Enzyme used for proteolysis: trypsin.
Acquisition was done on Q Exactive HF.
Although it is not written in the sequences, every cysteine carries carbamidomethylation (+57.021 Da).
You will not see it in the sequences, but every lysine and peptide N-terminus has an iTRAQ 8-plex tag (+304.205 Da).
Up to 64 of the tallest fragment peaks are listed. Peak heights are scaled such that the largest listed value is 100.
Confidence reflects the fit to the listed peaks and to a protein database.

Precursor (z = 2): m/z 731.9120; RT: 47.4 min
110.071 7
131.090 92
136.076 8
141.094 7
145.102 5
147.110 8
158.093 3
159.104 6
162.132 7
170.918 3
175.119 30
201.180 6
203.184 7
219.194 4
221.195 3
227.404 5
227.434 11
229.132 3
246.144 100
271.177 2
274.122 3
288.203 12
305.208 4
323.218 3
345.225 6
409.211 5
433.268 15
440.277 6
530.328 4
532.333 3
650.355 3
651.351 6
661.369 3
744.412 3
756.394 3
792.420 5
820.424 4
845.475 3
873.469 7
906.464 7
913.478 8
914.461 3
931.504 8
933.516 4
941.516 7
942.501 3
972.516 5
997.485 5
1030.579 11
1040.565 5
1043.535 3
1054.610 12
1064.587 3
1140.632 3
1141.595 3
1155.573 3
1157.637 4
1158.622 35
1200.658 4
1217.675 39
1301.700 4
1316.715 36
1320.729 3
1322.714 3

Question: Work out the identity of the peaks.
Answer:
158.093 y(1)-NH3
175.119 y(1)
271.177 y(2)-NH3
288.203 y(2)
433.268 b(1)
530.328 y(4)
532.333 b(2)
820.424 b(4)
913.478 y(7)-H2O
914.461 y(7)-NH3
931.504 y(7)
933.516 b(5)
1030.579 y(8)
1157.637 b(7)-H2O
1158.622 b(7)-NH3

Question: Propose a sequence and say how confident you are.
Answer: {"QVQCLLELR": "90%"}

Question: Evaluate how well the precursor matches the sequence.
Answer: From the calculated m/z, 731.9213, an error of -12.7 ppm follows.